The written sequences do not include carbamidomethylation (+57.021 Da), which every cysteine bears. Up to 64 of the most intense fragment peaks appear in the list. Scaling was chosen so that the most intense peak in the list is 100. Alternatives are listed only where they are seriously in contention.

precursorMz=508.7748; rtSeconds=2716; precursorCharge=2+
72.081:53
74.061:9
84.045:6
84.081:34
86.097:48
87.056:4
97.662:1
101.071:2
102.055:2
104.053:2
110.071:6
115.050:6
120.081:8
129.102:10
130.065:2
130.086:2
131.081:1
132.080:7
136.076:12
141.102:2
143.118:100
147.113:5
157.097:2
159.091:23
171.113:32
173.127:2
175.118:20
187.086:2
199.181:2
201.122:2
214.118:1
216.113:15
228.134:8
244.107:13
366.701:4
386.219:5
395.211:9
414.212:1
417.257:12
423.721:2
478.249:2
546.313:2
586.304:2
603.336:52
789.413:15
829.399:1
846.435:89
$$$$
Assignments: [(72.081, "imm V"), (129.102, "internal-VG-CO"), (143.118, "a2"), (157.097, "internal-VG"), (159.091, "imm W"), (171.113, "b2"), (175.118, "y1"), (216.113, "internal-GW-CO"), (228.134, "b3"), (244.107, "internal-GW"), (386.219, "a4"), (395.211, "y4²⁺"), (414.212, "b4"), (417.257, "y2"), (423.721, "y5²⁺"), (586.304, "y3-NH3"), (603.336, "y3"), (789.413, "y4"), (846.435, "y5")]
Suggested sequence: AVGWWK(+114.04)R 99%
Elemental formula: C48H69N15O10
Theoretical neutral mass: 1015.5352 Da
Mass error: -0.1 ppm
Matched intensity: 72%
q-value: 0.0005
Source protein: ADP-ribosylation factor-like protein 6-interacting protein 1 (Arl6ip1, Q9JKW0)
Residues: 119-125
Organism: Mus musculus
Precursor neutral mass: 1015.535 Da
Residues the ladder does not order: A1-V2

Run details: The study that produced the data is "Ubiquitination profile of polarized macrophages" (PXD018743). Derived from Mus musculus. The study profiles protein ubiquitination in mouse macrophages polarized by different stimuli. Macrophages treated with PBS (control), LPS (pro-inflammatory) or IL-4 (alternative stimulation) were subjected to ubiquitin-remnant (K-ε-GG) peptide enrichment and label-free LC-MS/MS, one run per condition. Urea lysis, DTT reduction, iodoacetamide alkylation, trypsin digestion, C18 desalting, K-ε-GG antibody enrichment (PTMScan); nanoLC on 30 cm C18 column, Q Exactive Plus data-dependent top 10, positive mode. Sample details: material: macrophages; treatment: vehicle (PBS); extract: K-ε-GG ubiquitin remnant peptide enrichment. Protein cleavage by trypsin. Fragment ions were generated by HCD.